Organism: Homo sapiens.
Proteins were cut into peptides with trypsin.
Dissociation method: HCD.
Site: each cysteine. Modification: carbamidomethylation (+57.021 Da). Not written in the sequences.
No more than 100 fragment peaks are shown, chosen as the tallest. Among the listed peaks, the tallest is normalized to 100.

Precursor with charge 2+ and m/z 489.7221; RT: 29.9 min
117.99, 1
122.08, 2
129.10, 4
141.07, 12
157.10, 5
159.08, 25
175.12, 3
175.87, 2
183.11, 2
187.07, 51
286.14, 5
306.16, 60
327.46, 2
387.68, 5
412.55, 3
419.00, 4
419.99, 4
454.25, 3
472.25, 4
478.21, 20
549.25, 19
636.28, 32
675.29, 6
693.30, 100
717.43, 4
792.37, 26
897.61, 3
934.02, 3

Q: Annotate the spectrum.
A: 129.10 = internal VG-CO, 157.10 = internal VG, 159.08 = a2, 175.12 = y1, 187.07 = b2, 286.14 = b3, 306.16 = y2, 387.68 = y8-H2O²⁺, 478.21 = y4, 549.25 = y5, 636.28 = y6, 675.29 = y7-H2O, 693.30 = y7, 792.37 = y8

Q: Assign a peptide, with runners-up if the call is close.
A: GEVGSAGDMR - 0.99

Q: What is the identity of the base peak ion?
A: The identity of the m/z 693.30 peak is y7: the last 7 residues (GSAGDMR), charge 1+.

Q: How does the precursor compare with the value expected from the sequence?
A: With a calculated m/z of 489.7191, the error comes to +6.1 ppm.

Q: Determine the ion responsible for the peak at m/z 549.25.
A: m/z 549.25 is due to y5, that is, the last 5 residues (AGDMR), charge 1+.